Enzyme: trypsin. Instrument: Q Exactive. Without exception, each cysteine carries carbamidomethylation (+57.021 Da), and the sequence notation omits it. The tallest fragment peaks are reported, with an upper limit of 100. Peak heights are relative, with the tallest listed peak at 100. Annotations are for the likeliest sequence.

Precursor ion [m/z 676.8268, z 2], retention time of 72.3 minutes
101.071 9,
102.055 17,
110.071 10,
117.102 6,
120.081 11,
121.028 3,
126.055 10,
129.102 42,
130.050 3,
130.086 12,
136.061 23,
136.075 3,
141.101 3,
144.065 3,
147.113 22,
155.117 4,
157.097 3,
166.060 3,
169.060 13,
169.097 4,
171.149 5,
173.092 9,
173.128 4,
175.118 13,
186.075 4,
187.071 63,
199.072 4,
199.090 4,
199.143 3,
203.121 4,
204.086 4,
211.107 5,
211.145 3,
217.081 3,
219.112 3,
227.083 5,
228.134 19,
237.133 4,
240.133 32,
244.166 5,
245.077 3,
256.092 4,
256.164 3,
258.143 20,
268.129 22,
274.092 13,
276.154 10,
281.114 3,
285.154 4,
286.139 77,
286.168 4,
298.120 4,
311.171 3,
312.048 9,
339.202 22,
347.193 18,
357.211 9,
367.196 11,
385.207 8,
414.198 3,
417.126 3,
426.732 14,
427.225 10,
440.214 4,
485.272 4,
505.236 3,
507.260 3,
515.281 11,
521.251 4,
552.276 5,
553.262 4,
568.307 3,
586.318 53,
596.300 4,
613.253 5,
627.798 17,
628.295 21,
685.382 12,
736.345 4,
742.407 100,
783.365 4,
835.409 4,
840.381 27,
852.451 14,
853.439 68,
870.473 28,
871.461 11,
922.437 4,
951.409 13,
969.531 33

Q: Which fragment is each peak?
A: 147.113 y1 +K; 276.154 y2 +E; 347.193 y3 +A; 613.253 y5 +S[Phospho]V; 783.365 y7 +VA; 840.381 y8 +G; 187.071 b2 +EG; 286.139 b3 +V; 385.207 b4 +V; 129.102 y1-H2O; 130.086 y1-NH3; 515.281 y5-H3PO4; 586.318 y6-H3PO4; 685.382 y7-H3PO4; 742.407 y8-H3PO4; 870.473 y9-H3PO4; 951.409 y9-NH3; 969.531 y10-H3PO4; 485.272 y10-H3PO4++; 169.060 b2-H2O; 268.129 b3-H2O; 367.196 b4-H2O; 552.276 b6-H2O; 553.262 b6-NH3; 102.055 a1; 258.143 a3; 357.211 a4; 157.097 internal GV; 171.149 internal VV-CO; 199.143 internal VV; 228.134 internal VQ; 256.164 internal GVV; 285.154 internal VQG; 101.071 imm(Q)

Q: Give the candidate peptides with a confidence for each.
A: EGVVQGVAS[Phospho]VAEK, firm, 99%

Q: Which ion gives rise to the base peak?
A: m/z 742.407, ion y8-H3PO4, the last 8 residues (GVASVAEK), charge 1+ after loss of phosphoric acid.

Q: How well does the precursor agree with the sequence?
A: Taking 676.8265 as the calculated m/z, the error equals +0.4 ppm.

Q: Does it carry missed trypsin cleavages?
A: There are none.

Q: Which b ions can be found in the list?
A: b2, b3 and b4.